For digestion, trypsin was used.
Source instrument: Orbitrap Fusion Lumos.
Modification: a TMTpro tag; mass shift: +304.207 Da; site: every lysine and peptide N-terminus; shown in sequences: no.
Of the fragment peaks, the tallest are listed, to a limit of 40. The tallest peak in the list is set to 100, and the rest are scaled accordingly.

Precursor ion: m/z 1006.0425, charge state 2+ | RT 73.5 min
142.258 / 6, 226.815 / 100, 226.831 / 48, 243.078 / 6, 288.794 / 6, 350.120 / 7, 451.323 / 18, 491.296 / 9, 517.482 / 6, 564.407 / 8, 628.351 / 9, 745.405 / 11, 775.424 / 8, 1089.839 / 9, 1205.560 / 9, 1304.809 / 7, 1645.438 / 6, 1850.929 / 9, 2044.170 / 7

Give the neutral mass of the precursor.
First m/z − 1.00728, then × 2: 2010.070 Da.

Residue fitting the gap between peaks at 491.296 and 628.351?
The spacing comes out at 137.055. That corresponds to histidine (H), residue mass 137.059.

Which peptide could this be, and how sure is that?
WHFEEGDEILK 0.99

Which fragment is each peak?
m/z 451.323: y1
m/z 564.407: y2
m/z 491.296: b1
m/z 628.351: b2
m/z 775.424: b3
m/z 1205.560: b7

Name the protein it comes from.
Probable nicotinate-nucleotide pyrophosphorylase [carboxylating] (nadC, Q6MJL3), residues 65 to 75.

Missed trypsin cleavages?
Count: 0.

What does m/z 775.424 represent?
For m/z 775.424, the assignment is b3: the first 3 residues (WHF), charge 1+.

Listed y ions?
y1 and y2.